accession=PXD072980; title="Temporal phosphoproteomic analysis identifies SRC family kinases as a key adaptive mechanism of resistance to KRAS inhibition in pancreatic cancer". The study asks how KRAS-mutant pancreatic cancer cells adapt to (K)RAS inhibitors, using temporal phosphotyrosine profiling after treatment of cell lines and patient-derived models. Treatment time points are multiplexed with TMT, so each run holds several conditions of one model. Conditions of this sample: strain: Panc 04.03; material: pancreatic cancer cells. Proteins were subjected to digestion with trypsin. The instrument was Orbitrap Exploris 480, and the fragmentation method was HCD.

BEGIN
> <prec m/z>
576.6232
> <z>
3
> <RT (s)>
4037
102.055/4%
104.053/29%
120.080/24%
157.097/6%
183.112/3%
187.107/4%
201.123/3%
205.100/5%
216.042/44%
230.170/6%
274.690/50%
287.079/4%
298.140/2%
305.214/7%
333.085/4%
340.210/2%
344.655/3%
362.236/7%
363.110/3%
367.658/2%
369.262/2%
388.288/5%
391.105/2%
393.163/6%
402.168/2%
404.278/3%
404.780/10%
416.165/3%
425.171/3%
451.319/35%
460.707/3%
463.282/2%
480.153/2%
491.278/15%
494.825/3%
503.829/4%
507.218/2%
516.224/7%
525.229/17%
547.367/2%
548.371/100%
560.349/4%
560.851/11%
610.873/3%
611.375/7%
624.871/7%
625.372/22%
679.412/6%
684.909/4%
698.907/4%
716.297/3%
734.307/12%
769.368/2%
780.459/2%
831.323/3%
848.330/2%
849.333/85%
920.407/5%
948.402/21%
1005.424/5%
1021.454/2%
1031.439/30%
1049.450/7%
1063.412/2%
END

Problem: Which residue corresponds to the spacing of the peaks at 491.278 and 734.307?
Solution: Between the peaks lies a gap of 243.029, matching tyrosine (Y) with phosphorylation, for which the residue mass is 243.030.

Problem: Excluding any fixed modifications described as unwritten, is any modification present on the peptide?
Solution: Yes, it is modified: a TMTpro tag on the N-terminus, phosphorylation on Y3 and a TMTpro tag on K9.

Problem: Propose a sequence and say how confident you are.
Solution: (+304.21)-GEY(+79.97)DVTMPK(+304.21)
Confidence in the match: 99%

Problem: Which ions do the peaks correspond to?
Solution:
  102.055 imm(E)
  104.053 imm(M)
  183.112 VT-H2O internal
  201.123 VT internal
  216.042 imm(Y(ph))
  274.690 y2++
  305.214 cleaved tag
  340.210 y3++
  362.236 b1+
  451.319 y1+
  463.282 a2+
  491.278 b2+
  548.371 y2+
  679.412 y3+
  716.297 b3-H2O+
  734.307 b3+
  780.459 y4+
  831.323 b4-H2O+
  849.333 b4+
  920.407 a5+
  948.402 b5+
  1021.454 a6+
  1031.439 b6-H2O+
  1049.450 b6+